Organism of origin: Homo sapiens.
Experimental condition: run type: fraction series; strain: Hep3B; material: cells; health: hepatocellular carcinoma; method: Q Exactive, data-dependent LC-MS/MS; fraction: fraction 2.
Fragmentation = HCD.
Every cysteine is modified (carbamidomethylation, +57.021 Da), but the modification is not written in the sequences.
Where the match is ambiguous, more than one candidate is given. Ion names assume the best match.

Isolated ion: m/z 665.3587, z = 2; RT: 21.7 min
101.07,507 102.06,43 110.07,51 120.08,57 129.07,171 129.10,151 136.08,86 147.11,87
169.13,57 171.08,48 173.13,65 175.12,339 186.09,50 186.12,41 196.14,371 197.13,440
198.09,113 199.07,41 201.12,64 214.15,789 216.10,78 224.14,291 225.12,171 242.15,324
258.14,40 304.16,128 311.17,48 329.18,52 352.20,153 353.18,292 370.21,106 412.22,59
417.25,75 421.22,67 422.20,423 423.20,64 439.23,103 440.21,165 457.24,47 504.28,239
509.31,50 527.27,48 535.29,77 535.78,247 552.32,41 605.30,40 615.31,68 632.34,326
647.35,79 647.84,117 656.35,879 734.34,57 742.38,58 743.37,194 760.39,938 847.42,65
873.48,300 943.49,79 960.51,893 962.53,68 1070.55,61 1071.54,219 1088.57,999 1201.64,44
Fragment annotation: y_1+ at 175.12; y_2+ at 304.16; y_3+ at 417.25; y_4+ at 504.28; y_5+ at 632.34; y_6+ at 760.39; y_7+ at 873.48; y_8+ at 960.51; y_9+ at 1088.57; b_2+ at 242.15; b_3+ at 370.21; b_4+ at 457.24; y_5-NH3+ at 615.31; y_6-H2O+ at 742.38; y_6-NH3+ at 743.37; y_8-NH3+ at 943.49; y_9-H2O+ at 1070.55; y_9-NH3+ at 1071.54; y_9-H2O++ at 535.78; b_2-H2O+ at 224.14; b_2-NH3+ at 225.12; b_3-H2O+ at 352.20; b_3-NH3+ at 353.18; b_4-H2O+ at 439.23; b_4-NH3+ at 440.21; b_5-H2O+ at 552.32; a_1+ at 101.07; a_2+ at 214.15; precursor-H2O++ at 656.35; internal-SI-CO at 173.13; internal-QS-H2O at 198.09; internal-SI at 201.12; internal-QS at 216.10; internal-IQS-H2O at 311.17; internal-IQS at 329.18; immonium E at 102.06
Ranked matches:
- QIQSIQQSIER [99%]
Modified residues: none
Monoisotopic mass: 1328.7048 Da
Precursor error: -1.5 ppm
Bond coverage: 9 of 10
Organism: Homo sapiens
Order taken from the database: Q1-I2